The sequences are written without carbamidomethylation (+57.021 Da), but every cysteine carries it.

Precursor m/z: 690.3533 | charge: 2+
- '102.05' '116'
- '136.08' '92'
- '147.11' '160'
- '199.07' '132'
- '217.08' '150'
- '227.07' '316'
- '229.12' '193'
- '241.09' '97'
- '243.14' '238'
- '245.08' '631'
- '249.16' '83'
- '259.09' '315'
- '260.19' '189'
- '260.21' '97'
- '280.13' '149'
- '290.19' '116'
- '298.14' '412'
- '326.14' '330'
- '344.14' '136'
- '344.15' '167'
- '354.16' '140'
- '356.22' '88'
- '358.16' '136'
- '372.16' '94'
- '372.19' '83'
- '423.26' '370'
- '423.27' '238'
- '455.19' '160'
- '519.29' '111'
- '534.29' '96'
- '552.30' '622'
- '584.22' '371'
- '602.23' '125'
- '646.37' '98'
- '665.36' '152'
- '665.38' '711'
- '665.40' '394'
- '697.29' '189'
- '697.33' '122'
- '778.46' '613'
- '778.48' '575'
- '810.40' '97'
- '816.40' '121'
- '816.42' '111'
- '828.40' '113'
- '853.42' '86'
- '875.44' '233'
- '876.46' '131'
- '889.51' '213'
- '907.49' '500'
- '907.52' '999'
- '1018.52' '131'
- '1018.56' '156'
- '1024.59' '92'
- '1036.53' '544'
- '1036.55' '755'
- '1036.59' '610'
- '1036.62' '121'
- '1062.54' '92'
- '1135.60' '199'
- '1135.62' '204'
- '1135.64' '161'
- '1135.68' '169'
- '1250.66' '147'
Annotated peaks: 907.52 = y7; 1036.55 = y8; 665.38 = y5; 245.08 = b2; 552.30 = y4; 778.48 = y6; 584.22 = b5-H2O; 423.26 = y3; 326.14 = b3-H2O; 227.07 = b2-H2O; 259.09 = int EE; 889.51 = y7-H2O; 1135.62 = y9; 229.12 = int VE; 260.19 = y2; 697.29 = b6-H2O; 455.19 = b4-H2O; 147.11 = y1; 1018.56 = y8-H2O; 217.08 = a2; 1250.66 = y10; 358.16 = int VEE; 344.14 = b3; 602.23 = b5; 102.05 = a1; 828.40 = b7; 810.40 = b7-H2O; 534.29 = y4-H2O; 136.08 = immonium Y
Peptide matches:
1. EDVEELLEYLK, probability 0.99
Mods: none; Elemental formula: C62H98N12O23; Monoisotopic mass: 1378.6868 Da; Precursor mass error: +3.8 ppm; Share of listed intensity explained: 56%; Bonds covered: 10 of 10; Observed mass: 1378.692 Da

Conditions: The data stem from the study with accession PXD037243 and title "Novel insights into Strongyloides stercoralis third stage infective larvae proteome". Species of origin: Strongyloides stercoralis. The peptides result from digestion with trypsin. These spectra were measured on TripleTOF 5600.